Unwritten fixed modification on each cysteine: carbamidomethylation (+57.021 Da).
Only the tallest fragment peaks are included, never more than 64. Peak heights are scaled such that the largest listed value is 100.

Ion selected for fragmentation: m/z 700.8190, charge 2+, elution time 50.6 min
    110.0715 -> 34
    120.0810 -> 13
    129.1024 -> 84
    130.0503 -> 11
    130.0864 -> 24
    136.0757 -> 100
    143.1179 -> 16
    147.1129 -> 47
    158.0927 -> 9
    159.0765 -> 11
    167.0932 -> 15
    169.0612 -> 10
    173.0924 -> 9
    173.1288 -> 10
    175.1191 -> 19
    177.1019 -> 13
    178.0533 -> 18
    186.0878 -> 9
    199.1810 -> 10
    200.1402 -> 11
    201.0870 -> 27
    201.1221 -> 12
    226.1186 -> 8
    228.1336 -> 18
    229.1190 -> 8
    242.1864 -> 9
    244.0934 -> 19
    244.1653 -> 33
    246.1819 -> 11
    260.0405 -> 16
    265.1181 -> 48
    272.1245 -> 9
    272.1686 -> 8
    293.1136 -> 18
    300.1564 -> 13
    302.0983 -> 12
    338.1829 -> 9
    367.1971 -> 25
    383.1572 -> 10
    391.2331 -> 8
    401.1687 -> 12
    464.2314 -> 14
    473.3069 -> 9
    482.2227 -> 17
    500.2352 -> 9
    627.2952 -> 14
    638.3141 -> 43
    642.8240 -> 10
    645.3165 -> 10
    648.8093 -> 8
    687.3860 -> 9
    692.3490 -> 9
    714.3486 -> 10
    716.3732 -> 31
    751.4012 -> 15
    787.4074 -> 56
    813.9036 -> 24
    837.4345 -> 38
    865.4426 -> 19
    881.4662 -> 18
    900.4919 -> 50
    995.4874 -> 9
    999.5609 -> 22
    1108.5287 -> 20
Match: YENENIGVDGYK
Confidence: high, 99%
Modifications: none | Calculated monoisotopic mass: 1399.6256 Da | Precursor error: -1.5 ppm | Intensity explained: 37% | Cleavages seen: 7 of 11 | Organism: Tenebrio molitor | Neutral mass: 1399.623 Da | Order not fixed by the main ion series: Y1-E2, N3-E4, G7-V8, G10-Y11
Peak assignments:
    110.0715 -> 34 <?>
    120.0810 -> 13 <?>
    129.1024 -> 84 <y1-18>
    130.0503 -> 11 <?>
    130.0864 -> 24 <y1-17>
    136.0757 -> 100 <immonium Y>
    143.1179 -> 16 <?>
    147.1129 -> 47 <y1>
    158.0927 -> 9 <?>
    159.0765 -> 11 <?>
    167.0932 -> 15 <?>
    169.0612 -> 10 <?>
    173.0924 -> 9 <?>
    173.1288 -> 10 <?>
    175.1191 -> 19 <?>
    177.1019 -> 13 <?>
    178.0533 -> 18 <?>
    186.0878 -> 9 <?>
    199.1810 -> 10 <?>
    200.1402 -> 11 <?>
    201.0870 -> 27 <?>
    201.1221 -> 12 <?>
    226.1186 -> 8 <?>
    228.1336 -> 18 <?>
    229.1190 -> 8 <?>
    242.1864 -> 9 <?>
    244.0934 -> 19 <?>
    244.1653 -> 33 <?>
    246.1819 -> 11 <?>
    260.0405 -> 16 <?>
    265.1181 -> 48 <a2>
    272.1245 -> 9 <int GVD>
    272.1686 -> 8 <?>
    293.1136 -> 18 <b2>
    300.1564 -> 13 <?>
    302.0983 -> 12 <?>
    338.1829 -> 9 <?>
    367.1971 -> 25 <y3>
    383.1572 -> 10 <?>
    391.2331 -> 8 <?>
    401.1687 -> 12 <?>
    464.2314 -> 14 <?>
    473.3069 -> 9 <?>
    482.2227 -> 17 <y4>
    500.2352 -> 9 <?>
    627.2952 -> 14 <?>
    638.3141 -> 43 <y6>
    642.8240 -> 10 <?>
    645.3165 -> 10 <?>
    648.8093 -> 8 <?>
    687.3860 -> 9 <?>
    692.3490 -> 9 <?>
    714.3486 -> 10 <?>
    716.3732 -> 31 <?>
    751.4012 -> 15 <y7>
    787.4074 -> 56 <?>
    813.9036 -> 24 <?>
    837.4345 -> 38 <?>
    865.4426 -> 19 <y8>
    881.4662 -> 18 <?>
    900.4919 -> 50 <?>
    995.4874 -> 9 <?>
    999.5609 -> 22 <?>
    1108.5287 -> 20 <y10>

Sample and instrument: Source species: Tenebrio molitor. Conditions of this sample: material: ovary; time: 1 days post-eclosion. The proteins were cleaved with trypsin. MS/MS on Q Exactive HF, fragmentation by HCD.